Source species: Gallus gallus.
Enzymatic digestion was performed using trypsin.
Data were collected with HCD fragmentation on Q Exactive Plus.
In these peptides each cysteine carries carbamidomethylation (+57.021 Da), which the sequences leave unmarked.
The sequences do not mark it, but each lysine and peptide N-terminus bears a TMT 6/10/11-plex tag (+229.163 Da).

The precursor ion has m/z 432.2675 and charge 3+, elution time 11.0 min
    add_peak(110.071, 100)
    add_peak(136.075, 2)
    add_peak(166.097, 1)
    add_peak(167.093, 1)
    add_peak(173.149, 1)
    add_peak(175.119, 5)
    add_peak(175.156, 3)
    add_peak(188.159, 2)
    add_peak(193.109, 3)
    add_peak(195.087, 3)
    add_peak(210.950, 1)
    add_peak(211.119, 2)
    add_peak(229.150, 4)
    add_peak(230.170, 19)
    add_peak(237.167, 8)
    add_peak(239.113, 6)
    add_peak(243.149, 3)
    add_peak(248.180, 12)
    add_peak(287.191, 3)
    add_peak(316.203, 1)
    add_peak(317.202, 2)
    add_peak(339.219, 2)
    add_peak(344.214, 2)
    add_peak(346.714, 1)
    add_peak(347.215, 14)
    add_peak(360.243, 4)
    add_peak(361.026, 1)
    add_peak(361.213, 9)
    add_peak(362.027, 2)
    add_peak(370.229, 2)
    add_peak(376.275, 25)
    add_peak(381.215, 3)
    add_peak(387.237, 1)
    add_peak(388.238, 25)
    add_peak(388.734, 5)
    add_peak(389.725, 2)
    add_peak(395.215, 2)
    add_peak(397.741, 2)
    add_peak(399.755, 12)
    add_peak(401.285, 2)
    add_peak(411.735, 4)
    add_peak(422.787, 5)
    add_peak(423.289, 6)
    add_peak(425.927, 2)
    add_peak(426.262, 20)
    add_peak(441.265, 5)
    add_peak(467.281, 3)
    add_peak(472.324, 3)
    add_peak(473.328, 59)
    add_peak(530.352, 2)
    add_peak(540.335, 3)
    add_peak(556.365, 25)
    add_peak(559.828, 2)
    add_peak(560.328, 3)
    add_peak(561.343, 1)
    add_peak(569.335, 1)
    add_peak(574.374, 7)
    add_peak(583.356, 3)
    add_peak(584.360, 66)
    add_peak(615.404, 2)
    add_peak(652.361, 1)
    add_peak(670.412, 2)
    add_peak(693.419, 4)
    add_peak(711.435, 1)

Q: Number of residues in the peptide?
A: It contains 8 residues.

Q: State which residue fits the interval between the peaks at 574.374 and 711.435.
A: The gap equals 137.061 and corresponds to histidine (H), which has a residue mass of 137.059.

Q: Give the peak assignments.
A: 110.071 (imm(H)); 584.360 (b4); 473.328 (y2); 388.238 (b2); 556.365 (y3-H2O); 376.275 (y1); 426.262 (parent-H2O+++); 230.170 (whole tag); 347.215 (y4-H2O++); 361.213 (b5++); 237.167 (y2++); 574.374 (y3); 239.113 (int. HT); 411.735 (b6++); 693.419 (y4-H2O); 360.243 (a2); 467.281 (b3-H2O); 287.191 (b1); 370.229 (b2-H2O); 211.119 (int. HT-CO); 711.435 (y4)

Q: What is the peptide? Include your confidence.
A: GTPVHTPK
Confidence in the match: 0.99

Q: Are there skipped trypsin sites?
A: Zero missed sites.

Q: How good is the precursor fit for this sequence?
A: The error is -0.3 ppm relative to the theoretical m/z of 432.2676.

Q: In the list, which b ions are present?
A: b1, b2, b4, b5 and b6.

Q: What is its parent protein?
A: BR serine/threonine kinase 1 (BRSK1, A0A8V1A6P6), residues 477 to 484.